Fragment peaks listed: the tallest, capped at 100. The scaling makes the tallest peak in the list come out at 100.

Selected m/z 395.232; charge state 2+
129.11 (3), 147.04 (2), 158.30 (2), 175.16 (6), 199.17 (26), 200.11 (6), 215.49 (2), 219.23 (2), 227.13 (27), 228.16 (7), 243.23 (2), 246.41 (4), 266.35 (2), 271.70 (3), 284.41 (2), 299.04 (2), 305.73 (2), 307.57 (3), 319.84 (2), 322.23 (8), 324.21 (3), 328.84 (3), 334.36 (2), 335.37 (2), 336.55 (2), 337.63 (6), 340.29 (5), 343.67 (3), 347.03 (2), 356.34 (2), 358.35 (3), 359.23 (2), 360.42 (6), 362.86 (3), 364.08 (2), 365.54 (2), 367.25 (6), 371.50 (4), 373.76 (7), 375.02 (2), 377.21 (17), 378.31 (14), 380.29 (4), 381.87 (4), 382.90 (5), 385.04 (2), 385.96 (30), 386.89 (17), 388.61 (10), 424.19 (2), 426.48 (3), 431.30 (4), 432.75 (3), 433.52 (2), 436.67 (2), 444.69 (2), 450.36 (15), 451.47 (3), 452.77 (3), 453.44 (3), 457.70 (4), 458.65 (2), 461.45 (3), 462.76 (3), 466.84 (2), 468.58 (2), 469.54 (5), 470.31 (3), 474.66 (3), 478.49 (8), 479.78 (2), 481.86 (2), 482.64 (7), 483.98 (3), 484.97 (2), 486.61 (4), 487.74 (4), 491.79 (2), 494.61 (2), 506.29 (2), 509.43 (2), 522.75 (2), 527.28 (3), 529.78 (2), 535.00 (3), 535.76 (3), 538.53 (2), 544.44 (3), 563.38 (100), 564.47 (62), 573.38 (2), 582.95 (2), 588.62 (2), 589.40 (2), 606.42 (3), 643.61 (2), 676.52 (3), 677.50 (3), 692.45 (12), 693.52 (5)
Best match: LLGMEVK
Confidence: 0.98
Modified residues: none | Molecular formula: C35H64N8O10S | Bond coverage: 3 of 6 | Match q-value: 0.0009
Peak annotations: 147.04: y1, 506.29: y4, 563.38: y5, 227.13: b2, 199.17: a2, 385.96: p-H2O^2

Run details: The biological source of the sample is Magallana gigas. Experimental condition: material: gill mitochondria. Peptides were generated by digestion with trypsin. Fragment ions were generated by CID. Fragment masses are of low resolution, good to about 0.5 m/z.